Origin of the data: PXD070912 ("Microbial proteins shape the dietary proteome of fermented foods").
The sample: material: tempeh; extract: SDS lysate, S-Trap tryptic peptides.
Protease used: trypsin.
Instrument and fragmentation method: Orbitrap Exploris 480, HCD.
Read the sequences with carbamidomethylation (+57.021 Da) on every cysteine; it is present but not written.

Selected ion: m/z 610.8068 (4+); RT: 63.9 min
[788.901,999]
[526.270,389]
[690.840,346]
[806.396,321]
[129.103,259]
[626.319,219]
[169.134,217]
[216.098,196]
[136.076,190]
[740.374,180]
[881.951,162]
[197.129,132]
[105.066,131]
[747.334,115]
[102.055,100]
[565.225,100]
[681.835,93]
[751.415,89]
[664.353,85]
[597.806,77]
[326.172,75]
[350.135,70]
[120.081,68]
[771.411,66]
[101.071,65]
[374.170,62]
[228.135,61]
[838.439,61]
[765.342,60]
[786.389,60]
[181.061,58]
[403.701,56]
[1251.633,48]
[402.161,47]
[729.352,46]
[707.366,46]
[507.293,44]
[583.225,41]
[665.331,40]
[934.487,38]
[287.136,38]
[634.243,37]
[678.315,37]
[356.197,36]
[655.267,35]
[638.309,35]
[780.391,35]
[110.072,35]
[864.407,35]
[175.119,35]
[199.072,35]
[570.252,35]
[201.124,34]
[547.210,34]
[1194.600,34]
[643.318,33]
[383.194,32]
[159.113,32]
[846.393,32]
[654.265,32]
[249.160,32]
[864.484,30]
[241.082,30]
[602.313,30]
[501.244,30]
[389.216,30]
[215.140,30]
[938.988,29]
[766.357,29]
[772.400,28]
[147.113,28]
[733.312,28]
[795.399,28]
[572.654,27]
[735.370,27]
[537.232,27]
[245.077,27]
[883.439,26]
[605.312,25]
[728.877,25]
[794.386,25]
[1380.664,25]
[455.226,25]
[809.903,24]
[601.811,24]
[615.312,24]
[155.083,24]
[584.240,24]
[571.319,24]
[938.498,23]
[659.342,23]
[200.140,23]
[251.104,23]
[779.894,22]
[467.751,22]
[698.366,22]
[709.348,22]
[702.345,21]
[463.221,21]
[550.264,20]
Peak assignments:
| m/z | ion |
|---|---|
| 101.071 | immonium Q |
| 102.055 | immonium E |
| 110.072 | immonium H |
| 136.076 | immonium Y |
| 155.083 | internal GP |
| 169.134 | internal VP-CO |
| 197.129 | internal VP |
| 199.072 | b2-NH3 |
| 201.124 | internal IS |
| 216.098 | b2 |
| 287.136 | b3 |
| 326.172 | internal PVE |
| 350.135 | internal ADY |
| 374.170 | a4 |
| 383.194 | internal PVEG |
| 402.161 | b4 |
| 403.701 | y6^2 |
| 463.221 | internal ADYI |
| 467.751 | y7^2 |
| 501.244 | y3 |
| 526.270 | y13^3 |
| 537.232 | a5 |
| 547.210 | b5-H2O |
| 565.225 | b5 |
| 597.806 | y9^2 |
| 626.319 | y10^2 |
| 638.309 | y4 |
| 678.315 | b6 |
| 681.835 | y11-H2O^2 |
| 690.840 | y11^2 |
| 709.348 | y5 |
| 740.374 | y12^2 |
| 747.334 | b7-H2O |
| 765.342 | b7 |
| 779.894 | y13-H2O^2 |
| 780.391 | y13-NH3^2 |
| 788.901 | y13^2 |
| 806.396 | y6 |
| 838.439 | y14^2 |
| 846.393 | b8-H2O |
| 864.407 | b8 |
| 881.951 | y15^2 |
| 934.487 | y7 |
| 938.498 | y16^2 |
| 1194.600 | y9 |
| 1251.633 | y10 |
| 1380.664 | y11 |
Proposed sequence: SQADYISVPVEGPYKPAHYRY
Posterior probability: 99%
Modifications: none
Monoisotopic mass: 2439.1859 Da
Error: +5.0 ppm
Matched intensity: 70%
Bonds covered: 16 of 20
Order taken from the database: S1-Q2, P13-Y14, Y19-Y21